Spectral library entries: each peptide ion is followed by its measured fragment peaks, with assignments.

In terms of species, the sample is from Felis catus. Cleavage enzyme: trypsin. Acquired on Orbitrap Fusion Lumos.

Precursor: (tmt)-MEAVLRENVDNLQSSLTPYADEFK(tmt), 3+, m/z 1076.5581
-----
	120.0807 5 = imm(F)
	136.0754 5 = imm(Y)
	138.0549 5
	176.1597 5
	178.2398 13
	204.0865 5
	220.8031 5
	222.9115 6
	230.1699 38 = tag ion
	233.1283 8 = internal PY-CO
	261.1238 10 = internal PY
	333.6984 5
	352.8208 5
	361.2113 10 = b1
	376.2756 30 = y1
	447.1859 7 = internal PYAD
	490.2538 17 = b2
	501.6193 5
	523.3442 26 = y2
	549.7888 9 = y7++
	561.2880 6 = b3
	586.8243 5 = b8++
	622.3554 9
	644.8649 8
	652.3860 32 = y3
	660.3582 13 = b4
	693.8665 67 = b10++
	736.7418 6
	750.8864 26 = b11++
	767.4124 24 = y4
	773.4413 11 = b5
	793.4309 17
	807.4308 13 = b12++
	838.4490 24 = y5
	857.9595 8
	871.4598 41 = b13++
	899.9639 7
	905.9676 14 = b14-H2O++
	912.5139 9 = b6-NH3
	914.9763 26 = b14++
	936.4824 6
	940.9773 6
	944.4895 13
	949.4858 42 = b15-H2O++
	958.4896 24 = b15++
	1001.0358 10
	1001.5137 13 = y6
	1006.0298 14 = b16-H2O++
	1015.0349 19 = b16++
	1043.5490 16
	1056.5520 10 = b17-H2O++
	1065.5543 28 = b17++
	1070.8859 9 = p-NH3+++
	1098.5659 100 = y7
	1155.5968 11 = b8-NH3
	1199.6118 13 = y8
	1229.5968 7
	1289.1506 8
	1313.6954 6
	1369.7137 7 = y22++
	1386.7250 12 = b10
	1526.7592 7
	1535.7733 14
	1590.0554 7
-----
Confidence in the match: 0.99

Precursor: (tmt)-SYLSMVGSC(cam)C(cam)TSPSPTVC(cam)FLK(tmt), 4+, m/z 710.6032
-----
	102.2003 6
	104.0529 13 = imm(M)
	109.8631 7
	110.0709 14
	111.5389 8
	115.1338 10
	120.0806 37 = imm(F)
	133.0428 24 = imm(C(cam))
	136.0754 16 = imm(Y)
	155.7160 9
	165.0475 10
	181.0972 18
	185.0923 15 = internal SP
	192.0562 11
	227.6784 10
	228.3110 14
	230.1699 51 = tag ion
	259.1385 12
	280.4503 12
	325.7338 12
	376.2756 93 = y1
	397.2093 17
	409.7040 13
	442.2052 15
	442.3216 13
	480.2669 14 = b2
	484.2612 22
	489.3600 78 = y2
	536.0611 14
	560.9696 11
	562.9319 13
	574.0203 12
	593.3502 21 = b3
	636.4280 57 = y3
	658.3969 26
	662.3723 30 = b4-H2O
	668.3881 13
	678.4606 16
	680.3823 62 = b4
	783.4214 19
	793.4049 20 = b5-H2O
	796.4600 70 = y4
	811.4226 100 = b5
	858.4365 22
	910.4894 51 = b6
	914.4421 17
	925.4992 30
	950.5047 14
	967.5074 19 = b7
	1093.6282 17 = y7
	1263.7371 19
-----
Confidence in the match: 0.99

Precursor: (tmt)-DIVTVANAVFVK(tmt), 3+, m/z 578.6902
-----
	102.0549 4
	104.0527 5
	110.0711 10
	120.0806 16 = imm(F)
	136.0755 10
	158.0921 12
	159.8572 4
	170.9803 4
	171.1127 5
	173.1280 4
	175.1184 36
	186.0872 8
	219.1490 8
	229.1666 5
	230.1697 49 = tag ion
	289.1320 9
	301.2431 13
	320.6971 7
	329.2379 16
	329.7031 5
	345.1979 6 = b1
	350.1961 6
	370.2308 28
	376.2752 73 = y1
	379.2363 7
	386.2605 6
	402.2178 5
	414.7559 13
	419.2430 60
	442.3214 7
	458.2808 8 = b2
	459.2743 7
	463.3071 12
	471.7773 7
	475.3437 46 = y2
	476.3058 12
	478.2863 7
	507.2947 28
	557.3483 20 = b3
	560.3411 7
	561.3251 5
	571.3637 9
	622.4117 90 = y3
	640.3859 35 = b4-H2O
	658.3965 33 = b4
	681.3389 5
	721.4797 18 = y4
	738.4009 100
	739.4526 14 = b5-H2O
	757.4639 38 = b5
	828.4051 17
	828.5010 38 = b6
	851.4850 30
	927.4719 10
	942.5413 13 = b7
	981.4921 6
	982.5249 11
	998.5095 20
	999.5089 23
	1000.5138 29
	1001.5199 32
	1013.5795 12 = b8
	1044.5341 7
	1652.5786 6
-----
Confidence in the match: 0.99

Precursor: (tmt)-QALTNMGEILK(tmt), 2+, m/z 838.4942
-----
	104.0527 4 = imm(M)
	110.0712 9
	133.0425 4
	136.0753 8
	148.5876 4
	173.1497 5
	175.1185 5
	175.1560 10
	188.1595 6
	191.8506 4
	229.1663 4
	230.1698 100 = tag ion
	248.1812 8
	300.1558 5 = internal GEI
	330.2333 26 = a1
	358.2285 63 = b1
	376.2504 6
	376.2756 69 = y1
	401.2709 14 = a2
	429.2656 67 = b2
	434.5913 5
	489.3593 45 = y2
	514.3546 9 = a3
	542.3500 36 = b3
	602.4442 18 = y3
	643.3957 25 = b4
	731.4833 7 = y4
	740.4263 6
	757.4401 30 = b5
	788.5069 33 = y5
	806.4437 5
	816.9825 6
	821.4811 6
	829.9893 30
	830.4823 53
	878.4651 6
	888.4799 11 = b6
	889.4818 18
	919.5450 18 = y6
	945.5009 10 = b7
	1033.5870 16 = y7
	1034.5914 23
	1046.5490 8 = a8
	1074.5444 34 = b8
	1075.5450 35 = b8 iso1
	1134.6372 14 = y8
	1135.6418 38
	1187.6288 19 = b9
	1188.6317 34
	1224.7444 6
	1247.7217 11 = y9
	1248.7207 22
	1300.7161 8 = b10
	1301.7189 23
	1318.7495 13 = y10
	1319.7560 35
	1447.8152 19
	1501.8341 6
	1502.8329 9
	1503.8291 12
	1518.8467 14
	1519.8549 27
	1520.8561 84
	1522.8621 33
-----
Confidence in the match: 0.99